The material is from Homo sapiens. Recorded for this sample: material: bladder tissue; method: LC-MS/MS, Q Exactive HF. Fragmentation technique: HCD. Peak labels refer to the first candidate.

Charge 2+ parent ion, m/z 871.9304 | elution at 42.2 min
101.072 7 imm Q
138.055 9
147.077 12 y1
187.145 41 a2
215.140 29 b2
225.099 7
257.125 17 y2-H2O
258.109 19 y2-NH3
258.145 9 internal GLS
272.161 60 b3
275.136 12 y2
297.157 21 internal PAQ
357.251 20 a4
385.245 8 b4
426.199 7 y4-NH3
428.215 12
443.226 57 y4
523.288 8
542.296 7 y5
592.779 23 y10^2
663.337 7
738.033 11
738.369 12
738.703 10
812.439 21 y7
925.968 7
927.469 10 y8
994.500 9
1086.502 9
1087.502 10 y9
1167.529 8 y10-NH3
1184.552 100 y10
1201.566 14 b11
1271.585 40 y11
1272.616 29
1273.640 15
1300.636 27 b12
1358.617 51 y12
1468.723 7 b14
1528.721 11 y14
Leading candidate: TLGLSSPC[+57.0215]DNRVPAQQ [99%]
Monoisotopic mass: 1741.8417 Da
Share of listed intensity explained: 82%
Source protein: Dual specificity protein phosphatase 6 (DUSP6, Q16828)
Protein positions: 346-361
Taxon: Homo sapiens
Residues the ladder does not order: T1-L2, N10-R11, P13-A14